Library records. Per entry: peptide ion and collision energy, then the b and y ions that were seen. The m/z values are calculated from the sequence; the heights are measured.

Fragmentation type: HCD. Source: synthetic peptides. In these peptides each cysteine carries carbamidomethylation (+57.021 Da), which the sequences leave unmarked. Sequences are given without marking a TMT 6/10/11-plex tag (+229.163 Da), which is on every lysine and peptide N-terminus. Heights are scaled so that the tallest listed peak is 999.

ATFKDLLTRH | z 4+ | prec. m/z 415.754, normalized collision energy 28
(156.077, 50) "y1"
(263.658, 20) "y4++"
(301.207, 20) "b1"
(312.178, 20) "y2"
(320.200, 30) "y5++"
(402.255, 150) "b2"
(413.226, 280) "y3"
(453.794, 190) "b4++"
(502.313, 40) "b9+++"
(511.308, 999) "b5++"
(526.310, 260) "y4"
(549.323, 10) "b3"
(556.343, 50) "y7++"
(567.850, 280) "b6++"
(624.392, 20) "b7++"
(639.394, 40) "y5"
(754.421, 40) "y6"

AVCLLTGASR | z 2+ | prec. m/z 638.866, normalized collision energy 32
(175.119, 789) "y1"
(262.151, 100) "y2"
(301.207, 999) "b1"
(333.188, 40) "y3"
(390.210, 190) "y4"
(400.276, 629) "b2"
(491.257, 240) "y5"
(560.306, 529) "b3"
(604.341, 290) "y6"
(673.390, 929) "b4"
(717.425, 250) "y7"
(786.474, 809) "b5"
(877.456, 869) "y8"
(887.522, 420) "b6"
(944.544, 290) "b7"
(976.524, 899) "y9"
(1015.581, 400) "b8"
(1102.613, 380) "b9"

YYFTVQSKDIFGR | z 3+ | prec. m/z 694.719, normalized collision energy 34
(175.119, 500) "y1"
(393.234, 500) "b1"
(492.293, 999) "y4"
(795.932, 999) "b9++"

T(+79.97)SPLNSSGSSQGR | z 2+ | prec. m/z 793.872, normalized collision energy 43
(175.119, 899) "y1"
(232.140, 290) "y2"
(360.199, 230) "y3"
(411.184, 400) "b1"
(447.231, 210) "y4"
(498.216, 130) "b2"
(534.263, 170) "y5"
(591.284, 340) "y6"
(678.317, 380) "y7"
(708.353, 100) "b4"
(765.349, 500) "y8"
(822.396, 60) "b5"
(879.391, 579) "y9"
(992.476, 230) "y10"
(1053.482, 40) "b8"
(1089.528, 999) "y11"
(1176.560, 539) "y12"

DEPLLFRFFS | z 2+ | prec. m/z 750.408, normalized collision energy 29
(253.118, 130) "y2"
(345.197, 949) "b1"
(474.240, 999) "b2"
(550.819, 789) "b7++"
(556.288, 80) "y4"
(624.353, 320) "b8++"
(684.377, 450) "b4"
(697.887, 959) "b9++"
(703.356, 120) "y5"
(797.461, 589) "b5"
(816.440, 100) "y6"
(944.529, 170) "b6"
(1026.577, 959) "y8"
(1155.620, 400) "y9"

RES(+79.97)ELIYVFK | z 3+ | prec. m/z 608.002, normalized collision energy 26
(341.660, 30) "b3++"
(376.276, 290) "y1"
(393.242, 30) "y4++"
(406.181, 110) "b4++"
(462.723, 809) "b5++"
(519.265, 999) "b6++"
(523.344, 689) "y2"
(600.797, 579) "b7++"
(622.413, 440) "y3"
(650.331, 300) "b8++"
(723.865, 50) "b9++"
(785.476, 799) "y4"
(898.560, 200) "y5"
(1011.644, 40) "y6"
(1037.523, 40) "b6"

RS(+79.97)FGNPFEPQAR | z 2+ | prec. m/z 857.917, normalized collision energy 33
(175.119, 260) "y1"
(246.156, 50) "y2"
(386.271, 360) "b1"
(471.267, 999) "y4"
(600.310, 50) "y5"
(622.787, 40) "b8++"
(735.342, 30) "b10++"
(747.378, 30) "y6"
(757.360, 30) "b4"
(770.861, 30) "b11++"
(844.431, 330) "y7"
(871.402, 120) "b5"
(958.474, 50) "y8"
(1015.496, 90) "y9"
(1115.524, 30) "b7"
(1162.564, 130) "y10"
(1244.566, 80) "b8"

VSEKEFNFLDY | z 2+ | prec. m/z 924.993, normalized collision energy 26
(297.108, 10) "y2"
(329.239, 40) "b1"
(516.310, 30) "b5++"
(545.313, 20) "b3"
(589.845, 40) "b6++"
(646.866, 110) "b7++"
(720.400, 270) "b8++"
(776.942, 390) "b9++"
(834.456, 999) "b10++"
(1031.614, 20) "b5"
(1178.682, 20) "b6"
(1292.725, 20) "b7"
(1304.672, 30) "y8"
(1439.793, 10) "b8"
(1520.747, 60) "y10"

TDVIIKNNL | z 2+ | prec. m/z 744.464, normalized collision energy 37
(331.218, 156) "b1"
(446.245, 999) "b2"
(545.313, 453) "b3"
(564.873, 312) "b6++"
(621.895, 203) "b7++"
(658.397, 546) "b4"
(678.916, 281) "b8++"
(717.446, 359) "y4"
(771.481, 328) "b5"
(830.530, 281) "y5"
(943.614, 187) "y6"
(1042.682, 187) "y7"
(1157.709, 94) "y8"

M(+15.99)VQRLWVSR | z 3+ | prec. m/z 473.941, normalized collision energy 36
(175.119, 793) "y1"
(262.151, 264) "y2"
(274.153, 44) "y4++"
(361.219, 588) "y3"
(377.206, 132) "b1"
(380.720, 73) "b4++"
(408.746, 88) "y6++"
(437.263, 88) "b5++"
(472.775, 88) "y7++"
(476.274, 162) "b2"
(522.309, 485) "y8++"
(530.302, 176) "b6++"
(547.299, 999) "y4"
(579.836, 73) "b7++"
(604.333, 44) "b3"
(623.352, 59) "b8++"
(660.383, 646) "y5"

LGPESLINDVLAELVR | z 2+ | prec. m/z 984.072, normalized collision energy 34
(175.119, 444) "y1"
(343.254, 999) "b1"
(387.271, 333) "y3"
(400.276, 555) "b2"
(626.371, 333) "b4"
(713.403, 111) "b5"
(799.504, 555) "y7"
(826.487, 222) "b6"
(939.571, 111) "b7"
(1028.573, 111) "y9"
(1141.658, 111) "y10"
(1168.641, 222) "b9"
(1341.774, 111) "y12"
(1624.891, 111) "y15"